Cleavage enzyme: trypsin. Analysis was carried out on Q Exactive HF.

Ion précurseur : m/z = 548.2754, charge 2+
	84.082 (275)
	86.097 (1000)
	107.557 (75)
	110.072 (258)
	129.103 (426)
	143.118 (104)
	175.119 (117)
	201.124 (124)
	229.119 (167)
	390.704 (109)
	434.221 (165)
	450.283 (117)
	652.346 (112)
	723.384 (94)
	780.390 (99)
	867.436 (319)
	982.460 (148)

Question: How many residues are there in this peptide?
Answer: The peptide is 10 residues long.

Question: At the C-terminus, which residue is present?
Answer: Arginine, symbol R.

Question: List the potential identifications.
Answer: IDSGASDKFR (confidence 99%)

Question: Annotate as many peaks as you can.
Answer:
- imm. K-NH3, 84.082
- imm. L/I, 86.097
- y1, 175.119
- a2, 201.124
- b2, 229.119
- y7 2+, 390.704
- y8 2+, 434.221
- y3, 450.283
- y5, 652.346
- y6, 723.384
- y8, 867.436
- y9, 982.460

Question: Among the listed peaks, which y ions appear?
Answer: y1, y3, y5, y6, y7, y8 and y9.

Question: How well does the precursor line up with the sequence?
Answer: Against the calculated m/z of 548.2751, the error is +0.6 ppm.

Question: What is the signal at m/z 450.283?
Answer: Assignment for m/z 450.283: y3, i.e. the last 3 residues (KFR), charge 1+.